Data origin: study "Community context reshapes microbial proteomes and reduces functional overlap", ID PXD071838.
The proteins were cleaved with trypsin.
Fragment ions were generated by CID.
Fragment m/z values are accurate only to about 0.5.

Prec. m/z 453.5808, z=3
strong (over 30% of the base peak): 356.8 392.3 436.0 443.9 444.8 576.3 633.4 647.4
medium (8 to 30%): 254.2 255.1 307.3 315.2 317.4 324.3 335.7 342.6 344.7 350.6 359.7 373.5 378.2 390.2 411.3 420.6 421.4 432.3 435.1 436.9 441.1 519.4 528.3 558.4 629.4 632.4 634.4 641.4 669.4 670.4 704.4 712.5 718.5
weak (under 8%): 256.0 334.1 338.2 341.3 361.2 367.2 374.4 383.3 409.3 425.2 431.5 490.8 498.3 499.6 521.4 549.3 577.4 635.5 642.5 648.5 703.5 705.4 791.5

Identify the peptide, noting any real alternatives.
IREEIAAGSAVDK (high)

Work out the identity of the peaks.
* 361.2 = y3
* 432.3 = y4
* 519.4 = y5
* 576.3 = y6
* 647.4 = y7
* 324.3 = y7++
* 718.5 = y8
* 359.7 = y8++
* 528.3 = b4
* 641.4 = b5
* 712.5 = b6
* 356.8 = b6++
* 392.3 = b7++
* 549.3 = b11++
* 577.4 = y6 isotope
* 642.5 = b5 isotope
* 648.5 = y7 isotope

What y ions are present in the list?
y3, y4, y5, y6, y7 and y8.

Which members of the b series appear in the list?
b4, b5, b6, b7 and b11.

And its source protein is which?
Multifunctional fusion protein (secD, A0A1M6EX27, Butyrivibrio fibrisolvens), residues 357 to 369.